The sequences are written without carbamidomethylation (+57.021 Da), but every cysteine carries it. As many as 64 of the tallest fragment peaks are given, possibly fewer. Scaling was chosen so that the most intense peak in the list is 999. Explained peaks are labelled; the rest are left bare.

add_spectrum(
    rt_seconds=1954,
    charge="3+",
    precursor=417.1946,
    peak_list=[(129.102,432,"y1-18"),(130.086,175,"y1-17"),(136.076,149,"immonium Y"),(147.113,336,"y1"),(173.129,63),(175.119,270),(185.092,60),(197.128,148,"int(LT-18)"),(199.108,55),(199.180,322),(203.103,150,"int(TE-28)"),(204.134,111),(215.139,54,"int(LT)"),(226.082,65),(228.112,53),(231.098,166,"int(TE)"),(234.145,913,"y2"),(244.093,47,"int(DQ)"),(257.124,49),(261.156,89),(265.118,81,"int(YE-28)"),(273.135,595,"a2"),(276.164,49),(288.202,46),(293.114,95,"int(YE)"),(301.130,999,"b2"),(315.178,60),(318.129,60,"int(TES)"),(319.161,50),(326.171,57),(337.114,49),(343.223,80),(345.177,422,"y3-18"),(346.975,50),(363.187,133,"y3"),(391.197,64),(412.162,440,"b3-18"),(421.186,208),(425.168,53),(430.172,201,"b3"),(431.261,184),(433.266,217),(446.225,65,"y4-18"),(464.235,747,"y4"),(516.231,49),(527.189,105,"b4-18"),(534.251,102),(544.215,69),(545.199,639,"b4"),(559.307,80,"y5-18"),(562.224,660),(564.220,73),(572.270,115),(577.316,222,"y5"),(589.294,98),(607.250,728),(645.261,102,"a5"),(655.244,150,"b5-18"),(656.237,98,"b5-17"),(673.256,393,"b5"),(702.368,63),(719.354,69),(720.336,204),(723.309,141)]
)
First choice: HYEDQLTESK - 99%
Molecular formula: C53H80N14O21 | Theoretical neutral mass: 1248.5622 Da | Precursor mass error: -0.2 ppm | Share of listed intensity explained: 64% | Order taken from the database: H1-Y2

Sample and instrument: The sample: organism: Cuerna striata; material: spermatostyles (pooled from several males); extract: SDS-PAGE gel slice, in-gel tryptic digest; fraction: gel slice 3. Proteins were cut into peptides with trypsin. The instrument in this experiment was Orbitrap Fusion Lumos.